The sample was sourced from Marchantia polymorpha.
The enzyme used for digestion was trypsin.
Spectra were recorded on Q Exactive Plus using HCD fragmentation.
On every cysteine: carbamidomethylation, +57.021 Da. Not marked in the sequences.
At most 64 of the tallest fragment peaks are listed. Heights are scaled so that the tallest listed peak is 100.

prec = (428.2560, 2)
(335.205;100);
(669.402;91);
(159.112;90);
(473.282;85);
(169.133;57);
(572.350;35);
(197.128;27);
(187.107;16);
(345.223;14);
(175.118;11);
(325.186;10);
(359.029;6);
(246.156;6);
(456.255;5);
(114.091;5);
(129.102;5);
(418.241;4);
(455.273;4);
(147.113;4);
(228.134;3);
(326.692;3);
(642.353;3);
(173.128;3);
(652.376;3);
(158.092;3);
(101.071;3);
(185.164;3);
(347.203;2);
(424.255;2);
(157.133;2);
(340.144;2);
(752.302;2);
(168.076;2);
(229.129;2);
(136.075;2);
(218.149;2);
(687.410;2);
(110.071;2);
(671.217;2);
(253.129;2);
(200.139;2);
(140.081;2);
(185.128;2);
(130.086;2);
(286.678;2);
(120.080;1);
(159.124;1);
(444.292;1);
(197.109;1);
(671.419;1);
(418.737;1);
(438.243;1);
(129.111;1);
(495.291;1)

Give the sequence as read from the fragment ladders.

Precursor m/z 428.2560 at 2+ works out to 854.497 Da neutral mass.

y series read C-terminus first; origin at water plus a proton (19.018):
y1 175.118: +156.100 = R
y2 246.156: +71.038 = A
y3 345.223: +99.067 = V
y4 473.282: +128.059 = Q
y5 572.350: +99.068 = V
y6 669.402: +97.052 = P
How far from the last y ion to MH+? 186.10 = possibly S + V

Reading, N- to C-terminus: (186.10 Da)PVQVAR (unresolved stretches are given as masses).

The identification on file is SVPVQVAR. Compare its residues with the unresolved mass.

Gap 186.10 -> SV (186.100)
Calculated mass 854.497 Da; observed 854.497 Da.

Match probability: 99%
Marked peaks:
y6^2 335.205
y6 669.402
a2 159.112
y4 473.282
internal VP-CO 169.133
y5 572.350
internal VP 197.128
b2 187.107
y3 345.223
y1 175.118
internal PVQ 325.186
y2 246.156
y4-NH3 456.255
y4-H2O 455.273
internal VQ 228.134
y6-NH3^2 326.692
y6-NH3 652.376
y1-NH3 158.092
imm. Q 101.071
internal VPVQ 424.255
y2-NH3 229.129
internal VQ-CO 200.139
y5^2 286.678
internal PVQVA 495.291